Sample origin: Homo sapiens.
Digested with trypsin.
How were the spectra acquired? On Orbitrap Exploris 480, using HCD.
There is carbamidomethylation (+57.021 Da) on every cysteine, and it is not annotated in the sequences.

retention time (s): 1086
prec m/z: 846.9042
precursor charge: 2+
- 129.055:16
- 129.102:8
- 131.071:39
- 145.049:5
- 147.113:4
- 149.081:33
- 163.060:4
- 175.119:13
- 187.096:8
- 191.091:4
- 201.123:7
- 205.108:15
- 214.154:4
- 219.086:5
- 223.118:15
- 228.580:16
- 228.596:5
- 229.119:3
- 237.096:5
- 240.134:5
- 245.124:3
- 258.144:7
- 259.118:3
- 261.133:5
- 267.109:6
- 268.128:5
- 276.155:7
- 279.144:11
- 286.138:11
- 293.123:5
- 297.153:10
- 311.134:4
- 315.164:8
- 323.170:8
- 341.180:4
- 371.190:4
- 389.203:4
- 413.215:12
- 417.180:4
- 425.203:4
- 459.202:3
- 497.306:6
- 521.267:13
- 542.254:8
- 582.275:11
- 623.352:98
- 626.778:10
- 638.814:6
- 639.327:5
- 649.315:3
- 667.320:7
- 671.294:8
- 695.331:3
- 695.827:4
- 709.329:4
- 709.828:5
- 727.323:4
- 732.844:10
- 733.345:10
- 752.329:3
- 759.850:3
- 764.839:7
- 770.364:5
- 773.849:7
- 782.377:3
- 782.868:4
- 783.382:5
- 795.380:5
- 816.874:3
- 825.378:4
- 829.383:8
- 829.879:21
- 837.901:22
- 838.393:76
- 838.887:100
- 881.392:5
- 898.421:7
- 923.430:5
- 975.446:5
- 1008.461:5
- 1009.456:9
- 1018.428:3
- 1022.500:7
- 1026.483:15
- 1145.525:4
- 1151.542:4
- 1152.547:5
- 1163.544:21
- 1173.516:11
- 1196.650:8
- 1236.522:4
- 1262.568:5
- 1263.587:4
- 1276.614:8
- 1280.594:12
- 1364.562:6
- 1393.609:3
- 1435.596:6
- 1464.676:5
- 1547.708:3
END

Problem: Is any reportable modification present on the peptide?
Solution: No reportable modification.

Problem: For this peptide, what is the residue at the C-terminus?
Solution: Lysine (K).

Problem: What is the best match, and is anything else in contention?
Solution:
  EVGMLHQQVEEHEK	near certain, 99%

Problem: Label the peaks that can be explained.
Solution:
838.887 precursor-NH3++ 13C
838.393 precursor-NH3++
837.901 precursor-H2O++
1163.544 y9+
1026.483 y8+
1280.594 b11+
413.215 y3+
582.275 y9++
286.138 b3+
733.345 y12++ 13C
732.844 y12++
1009.456 y8-NH3+
129.102 y1-H2O+
1276.614 y10+
671.294 y5+
542.254 y4+
898.421 y7+
1022.500 b9+
764.839 b13-H2O++
258.144 a3+
667.320 b6+
773.849 b13++
276.155 y2+
201.123 a2+
638.814 y10++
1262.568 b11-H2O+
1152.547 b10+ 13C
639.327 a6+
709.828 b12++ 13C
795.380 b7+
923.430 b8+
1464.676 y12+
1008.461 y8-H2O+
268.128 b3-H2O+
770.364 y6+
881.392 y7-NH3+
1151.542 b10+
695.827 y11-NH3++
147.113 y1+
1263.587 b11-NH3+
417.180 b4+
709.329 b12++
1145.525 y9-H2O+
695.331 y11-H2O++
782.377 y13++
229.119 b2+
649.315 b6-H2O+

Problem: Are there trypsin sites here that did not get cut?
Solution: Count: 0.